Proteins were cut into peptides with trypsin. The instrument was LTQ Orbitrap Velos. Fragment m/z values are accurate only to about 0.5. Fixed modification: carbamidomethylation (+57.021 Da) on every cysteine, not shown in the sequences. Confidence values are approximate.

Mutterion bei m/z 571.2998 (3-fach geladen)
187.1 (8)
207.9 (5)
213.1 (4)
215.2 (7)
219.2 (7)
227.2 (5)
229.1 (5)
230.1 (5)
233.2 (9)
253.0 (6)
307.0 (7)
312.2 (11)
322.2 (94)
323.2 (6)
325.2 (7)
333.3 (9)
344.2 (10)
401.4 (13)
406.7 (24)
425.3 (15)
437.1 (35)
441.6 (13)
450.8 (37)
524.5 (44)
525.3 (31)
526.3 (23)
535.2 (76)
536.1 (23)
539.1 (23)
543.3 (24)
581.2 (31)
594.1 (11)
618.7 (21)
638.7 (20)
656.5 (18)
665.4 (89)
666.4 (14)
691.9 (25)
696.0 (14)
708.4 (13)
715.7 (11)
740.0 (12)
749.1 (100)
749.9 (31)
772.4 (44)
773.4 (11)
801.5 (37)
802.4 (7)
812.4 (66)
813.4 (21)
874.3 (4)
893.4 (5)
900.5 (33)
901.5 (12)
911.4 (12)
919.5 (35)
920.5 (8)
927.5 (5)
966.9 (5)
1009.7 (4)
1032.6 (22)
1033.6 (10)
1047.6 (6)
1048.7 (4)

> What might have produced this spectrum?
KPPSPFFVFLDDFR 99%

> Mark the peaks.
y(3)++	219.2
y(2)	322.2
y(5)++	333.3
b(7)++	401.4
y(6)++	406.7
y(3)	437.1
b(8)++	450.8
b(9)++	524.5
y(4)-NH3	535.2
y(4)-NH3 isotope	536.1
b(10)++	581.2
b(11)++	638.7
y(5)	665.4
y(5) isotope	666.4
b(12)++	696.0
b(7)	801.5
b(7) isotope	802.4
y(6)	812.4
y(6) isotope	813.4
y(7)-H2O	893.4
b(8)	900.5
b(8) isotope	901.5
y(7)	911.4
b(9)	1047.6
b(9) isotope	1048.7